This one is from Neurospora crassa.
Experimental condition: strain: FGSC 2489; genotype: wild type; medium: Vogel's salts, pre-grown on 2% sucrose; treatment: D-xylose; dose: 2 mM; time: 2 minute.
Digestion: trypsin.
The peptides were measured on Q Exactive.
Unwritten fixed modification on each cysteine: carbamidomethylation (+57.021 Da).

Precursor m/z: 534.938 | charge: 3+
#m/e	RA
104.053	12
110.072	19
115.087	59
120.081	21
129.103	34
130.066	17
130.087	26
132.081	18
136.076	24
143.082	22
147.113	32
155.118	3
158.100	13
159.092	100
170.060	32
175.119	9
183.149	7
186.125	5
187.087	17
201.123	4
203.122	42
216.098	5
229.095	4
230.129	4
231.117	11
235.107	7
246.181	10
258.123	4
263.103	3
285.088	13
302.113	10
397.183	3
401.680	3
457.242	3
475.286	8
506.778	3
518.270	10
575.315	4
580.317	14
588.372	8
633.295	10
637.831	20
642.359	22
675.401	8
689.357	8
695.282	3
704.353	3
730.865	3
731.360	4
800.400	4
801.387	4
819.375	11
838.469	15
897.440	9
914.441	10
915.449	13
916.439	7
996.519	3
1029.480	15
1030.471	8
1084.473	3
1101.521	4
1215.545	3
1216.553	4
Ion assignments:
115.087  a2
120.081  imm F
129.103  y1-H2O
130.087  y1-NH3
143.082  b2
147.113  y1
159.092  imm W
229.095  internal-NN
230.129  internal-AW-CO
235.107  internal-DF-CO
246.181  y2
258.123  internal-AW
263.103  internal-DF
302.113  internal-WD
397.183  internal-PANN
457.242  y8++
506.778  y9++
518.270  internal-DFVR
580.317  y10++
637.831  y11++
642.359  y6
730.865  y12++
731.360  y12++ 13C
Possible peptides:
#1 AAWDFVRDPANNVK | 99%
Calculated monoisotopic mass: 1601.7950 Da
Intensity explained: 50%
Bonds covered: 8 of 13
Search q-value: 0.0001
Protein: Ketoreductase (NCU03358, Q7RXD8)
Location: 176-189
Organism: Neurospora crassa
Measured neutral mass: 1601.792 Da